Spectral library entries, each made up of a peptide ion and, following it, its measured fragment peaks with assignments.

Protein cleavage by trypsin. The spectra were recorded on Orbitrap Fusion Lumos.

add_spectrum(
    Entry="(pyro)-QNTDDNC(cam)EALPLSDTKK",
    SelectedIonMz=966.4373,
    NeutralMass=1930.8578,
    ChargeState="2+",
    peakList=[(169.133,6),(175.119,4),(183.149,8,"internal LP-CO"),(185.092,3),(197.128,5),(201.086,4,"internal EA"),(211.144,9,"internal LP"),(212.102,4),(226.082,4,"b2"),(230.149,6,"internal TK"),(268.165,5),(270.111,3),(272.124,7),(275.208,5,"y2"),(284.160,3),(290.080,4,"internal C(cam)E"),(298.141,3),(298.177,5,"internal PLS"),(309.119,4,"b3-H2O"),(327.130,7,"b3"),(332.108,5,"internal TDD"),(341.146,3),(345.104,3,"internal DDN"),(353.146,3),(355.196,3),(359.159,3),(361.117,11,"internal C(cam)EA"),(376.255,17,"y3"),(377.180,2),(395.194,4),(400.229,3),(409.221,2),(411.114,3),(413.203,15,"internal PLSD"),(424.146,5,"b4-H2O"),(425.135,3,"b4-NH3"),(426.244,5),(442.159,6,"b4"),(446.152,3,"internal NTDD"),(486.260,4),(490.245,3),(491.278,8,"y4"),(496.239,7),(514.251,13,"internal PLSDT"),(522.149,4),(539.173,10,"b5-H2O"),(540.165,4),(557.184,8,"b5"),(573.162,3),(578.315,18,"y5"),(597.265,4),(608.200,3),(624.331,5),(626.205,4),(635.201,5),(642.346,17,"internal PLSDTK"),(653.215,7,"b6-H2O"),(654.202,8,"b6-NH3"),(660.355,4),(671.228,13,"b6"),(691.396,4,"y6"),(705.209,3),(723.227,4),(740.254,8),(758.358,3),(759.370,4),(770.439,10,"y7-H2O"),(788.450,100,"y7"),(813.245,3,"b7-H2O"),(814.231,3,"b7-NH3"),(822.358,2),(831.257,24,"b7"),(901.536,13,"y8"),(902.497,7),(929.472,4),(933.393,3),(943.271,3,"b8-NH3"),(972.571,15,"y9"),(1014.316,3,"b9-NH3"),(1101.624,9,"y10"),(1112.560,6),(1113.556,21),(1169.571,11),(1170.572,29),(1177.538,3),(1178.569,4),(1234.578,8),(1240.603,4),(1241.619,14),(1261.635,7,"y11"),(1306.613,10),(1341.669,3),(1421.695,3),(1436.732,3),(1437.731,23),(1439.757,9),(1502.724,4),(1524.781,3),(1525.749,5),(1932.958,10)]
)
Probability correct: 99%